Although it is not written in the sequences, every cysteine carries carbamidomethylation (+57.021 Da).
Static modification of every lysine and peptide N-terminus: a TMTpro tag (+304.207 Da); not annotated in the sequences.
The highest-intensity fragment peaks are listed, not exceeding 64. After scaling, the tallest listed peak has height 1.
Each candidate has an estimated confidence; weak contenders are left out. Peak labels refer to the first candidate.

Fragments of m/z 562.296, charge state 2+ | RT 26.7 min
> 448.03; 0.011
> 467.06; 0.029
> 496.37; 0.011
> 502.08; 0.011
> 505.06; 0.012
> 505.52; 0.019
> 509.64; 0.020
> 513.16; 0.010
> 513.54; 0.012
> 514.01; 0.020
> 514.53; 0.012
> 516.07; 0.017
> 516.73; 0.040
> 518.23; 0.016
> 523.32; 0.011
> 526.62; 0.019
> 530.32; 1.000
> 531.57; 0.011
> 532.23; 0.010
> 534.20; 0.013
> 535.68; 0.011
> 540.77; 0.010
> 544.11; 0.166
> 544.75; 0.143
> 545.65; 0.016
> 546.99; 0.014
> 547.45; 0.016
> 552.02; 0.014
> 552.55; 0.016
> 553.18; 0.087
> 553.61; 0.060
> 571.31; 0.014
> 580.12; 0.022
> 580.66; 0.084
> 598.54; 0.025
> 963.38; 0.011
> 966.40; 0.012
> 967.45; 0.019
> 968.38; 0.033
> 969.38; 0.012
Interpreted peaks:
544.11,y6
553.18,prec-H2O 2+
580.66,b3
Potential peptides:
- AM[Oxidation]GAGPSGR (confidence 80%)
Neutral mass: 1122.577 Da

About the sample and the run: Species sampled: Streptomyces formicae. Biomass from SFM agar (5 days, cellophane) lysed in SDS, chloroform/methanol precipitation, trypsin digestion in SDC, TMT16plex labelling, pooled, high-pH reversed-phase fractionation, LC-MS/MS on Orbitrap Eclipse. Conditions of this sample: material: whole-cell biomass; medium: SFM agar; time: 5 days growth. The proteins underwent trypsin digestion. MS instrument: Orbitrap Eclipse | fragmentation: CID. Expect fragment mass errors of up to 0.5 m/z.